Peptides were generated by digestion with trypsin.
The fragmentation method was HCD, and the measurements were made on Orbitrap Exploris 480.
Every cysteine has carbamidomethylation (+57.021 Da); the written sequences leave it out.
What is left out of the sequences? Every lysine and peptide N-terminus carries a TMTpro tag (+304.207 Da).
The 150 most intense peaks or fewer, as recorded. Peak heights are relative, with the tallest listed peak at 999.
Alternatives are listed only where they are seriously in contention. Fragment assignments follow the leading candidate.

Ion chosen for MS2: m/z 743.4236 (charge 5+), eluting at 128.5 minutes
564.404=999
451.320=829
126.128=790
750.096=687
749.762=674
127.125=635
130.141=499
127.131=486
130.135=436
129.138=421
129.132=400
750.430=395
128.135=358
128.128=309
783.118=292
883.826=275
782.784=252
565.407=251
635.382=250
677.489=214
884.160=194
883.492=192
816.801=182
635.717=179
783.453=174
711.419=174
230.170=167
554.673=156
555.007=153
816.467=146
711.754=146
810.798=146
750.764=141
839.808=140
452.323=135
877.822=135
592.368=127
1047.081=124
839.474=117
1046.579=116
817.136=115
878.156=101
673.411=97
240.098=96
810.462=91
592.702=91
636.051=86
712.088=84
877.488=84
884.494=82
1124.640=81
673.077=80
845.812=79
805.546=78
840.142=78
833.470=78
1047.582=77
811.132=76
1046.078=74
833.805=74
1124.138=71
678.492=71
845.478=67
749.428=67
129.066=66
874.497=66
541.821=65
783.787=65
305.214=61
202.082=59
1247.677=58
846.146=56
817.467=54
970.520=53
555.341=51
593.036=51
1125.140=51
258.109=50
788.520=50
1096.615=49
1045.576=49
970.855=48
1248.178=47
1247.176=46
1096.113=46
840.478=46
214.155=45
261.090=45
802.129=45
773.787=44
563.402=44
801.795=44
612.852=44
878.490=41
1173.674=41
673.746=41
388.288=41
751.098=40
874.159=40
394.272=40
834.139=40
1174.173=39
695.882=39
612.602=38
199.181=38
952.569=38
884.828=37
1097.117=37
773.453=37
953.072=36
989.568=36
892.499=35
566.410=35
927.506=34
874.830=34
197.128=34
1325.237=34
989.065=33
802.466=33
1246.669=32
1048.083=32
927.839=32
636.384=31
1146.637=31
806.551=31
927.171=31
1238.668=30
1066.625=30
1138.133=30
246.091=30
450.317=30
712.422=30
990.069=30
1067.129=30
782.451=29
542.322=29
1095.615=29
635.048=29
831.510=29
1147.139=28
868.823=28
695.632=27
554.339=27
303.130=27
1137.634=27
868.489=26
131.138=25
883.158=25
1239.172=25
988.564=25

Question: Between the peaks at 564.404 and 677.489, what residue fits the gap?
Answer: That is a gap of 113.085, so it matches leucine or isoleucine (L/I) (residue mass 113.084).

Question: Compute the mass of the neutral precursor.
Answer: (m/z − 1.00728) × 5 = 3712.082 Da.

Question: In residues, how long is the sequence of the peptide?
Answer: Number of residues: 21.

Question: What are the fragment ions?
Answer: 451.320 (y1); 564.404 (y2); 677.489 (y3); 805.546 (y4); 541.821 (b4++); 831.510 (b6++); 554.673 (b6+++); 592.368 (b7+++); 952.569 (b8++); 635.382 (b8+++); 673.077 (b9+++); 1066.625 (b10++); 711.419 (b10+++); 1124.138 (b11++); 749.762 (b11+++); 1173.674 (b12++); 782.784 (b12+++); 816.467 (b13+++); 845.478 (b14+++); 883.492 (b15+++); 927.171 (b16+++); 788.520 (y4-NH3); 202.082 (internal SN); 240.098 (internal EQ-H2O); 246.091 (internal NM); 258.109 (internal EQ); 261.090 (internal ME); 303.130 (internal TSN); 305.214 (tag ion); 126.128 (reporter ion); 127.125 (reporter ion); 127.131 (reporter ion); 128.128 (reporter ion); 128.135 (reporter ion); 129.132 (reporter ion); 129.138 (reporter ion); 130.135 (reporter ion); 130.141 (reporter ion); 131.138 (reporter ion); 452.323 (y1 M+1); 542.322 (b4++ M+1); 555.007 (b6+++ M+1); 555.341 (b6+++ M+2); 565.407 (y2 M+1); 566.410 (y2 M+2); 592.702 (b7+++ M+1); 593.036 (b7+++ M+2); 635.717 (b8+++ M+1); 636.051 (b8+++ M+2); 636.384 (b8+++ M+3); 673.411 (b9+++ M+1); 673.746 (b9+++ M+2); 678.492 (y3 M+1); 711.754 (b10+++ M+1); 712.088 (b10+++ M+2); 712.422 (b10+++ M+3); 750.096 (b11+++ M+1); 750.430 (b11+++ M+2); 750.764 (b11+++ M+3); 783.118 (b12+++ M+1); 783.453 (b12+++ M+2); 783.787 (b12+++ M+3); 806.551 (y4 M+1); 816.801 (b13+++ M+1); 817.136 (b13+++ M+2); 817.467 (b13+++ M+3); 845.812 (b14+++ M+1); 846.146 (b14+++ M+2); 883.826 (b15+++ M+1); 884.160 (b15+++ M+2); 884.494 (b15+++ M+3); 927.506 (b16+++ M+1); 927.839 (b16+++ M+2); 953.072 (b8++ M+1); 1067.129 (b10++ M+1); 1124.640 (b11++ M+1); 1125.140 (b11++ M+2); 1174.173 (b12++ M+1)

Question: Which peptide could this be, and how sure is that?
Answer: EKSEFKLELDDVTSNMEQIIK, probability 99%

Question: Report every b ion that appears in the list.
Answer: b4, b6, b7, b8, b9, b10, b11, b12, b13, b14, b15 and b16.